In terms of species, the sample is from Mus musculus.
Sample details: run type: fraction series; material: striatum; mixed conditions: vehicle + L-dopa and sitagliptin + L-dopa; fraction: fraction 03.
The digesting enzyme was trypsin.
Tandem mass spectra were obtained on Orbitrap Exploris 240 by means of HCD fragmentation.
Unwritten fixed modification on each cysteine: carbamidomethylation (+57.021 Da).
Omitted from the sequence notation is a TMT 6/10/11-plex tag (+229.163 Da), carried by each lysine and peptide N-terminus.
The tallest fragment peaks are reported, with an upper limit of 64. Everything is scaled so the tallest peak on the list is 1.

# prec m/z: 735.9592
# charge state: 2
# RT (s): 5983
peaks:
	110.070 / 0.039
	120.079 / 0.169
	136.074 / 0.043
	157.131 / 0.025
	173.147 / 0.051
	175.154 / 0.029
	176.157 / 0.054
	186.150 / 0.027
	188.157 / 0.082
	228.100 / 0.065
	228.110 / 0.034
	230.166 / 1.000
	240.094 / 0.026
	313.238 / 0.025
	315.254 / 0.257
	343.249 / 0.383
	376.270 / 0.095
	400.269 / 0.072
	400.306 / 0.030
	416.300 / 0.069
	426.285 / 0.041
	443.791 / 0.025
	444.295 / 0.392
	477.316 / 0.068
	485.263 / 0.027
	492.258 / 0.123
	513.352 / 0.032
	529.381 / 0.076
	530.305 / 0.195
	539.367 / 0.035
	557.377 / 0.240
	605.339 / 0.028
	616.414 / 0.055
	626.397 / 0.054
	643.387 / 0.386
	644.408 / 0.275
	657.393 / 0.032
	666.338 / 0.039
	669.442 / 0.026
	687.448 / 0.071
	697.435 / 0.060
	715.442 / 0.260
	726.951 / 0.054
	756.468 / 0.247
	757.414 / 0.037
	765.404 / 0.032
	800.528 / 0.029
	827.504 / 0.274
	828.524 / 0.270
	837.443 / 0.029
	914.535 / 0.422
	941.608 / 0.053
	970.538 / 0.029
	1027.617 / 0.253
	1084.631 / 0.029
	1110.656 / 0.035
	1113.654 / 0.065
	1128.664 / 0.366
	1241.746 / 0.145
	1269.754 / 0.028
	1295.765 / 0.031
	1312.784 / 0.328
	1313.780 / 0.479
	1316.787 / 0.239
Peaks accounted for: 376.27 [y1+]; 530.31 [y3+]; 643.39 [y4+]; 756.47 [y5+]; 827.50 [y6+]; 914.54 [y7+]; 1027.62 [y8+]; 1128.66 [y9+]; 343.25 [b1+]; 444.30 [b2+]; 557.38 [b3+]; 644.41 [b4+]; 715.44 [b5+]; 828.52 [b6+]; 941.61 [b7+]; 1110.66 [y9-H2O+]; 426.29 [b2-H2O+]; 539.37 [b3-H2O+]; 626.40 [b4-H2O+]; 697.44 [b5-H2O+]; 315.25 [a1+]; 416.30 [a2+]; 529.38 [a3+]; 616.41 [a4+]; 687.45 [a5+]; 800.53 [a6+]; 726.95 [precursor-H2O++]; 230.17 [whole tag]
Peptide call: LTLSALLD(-18.01)GK - leaning, 70%; or LTLSALID(-18.01)GK - doubtful, 15%
Neutral mass: 1469.904 Da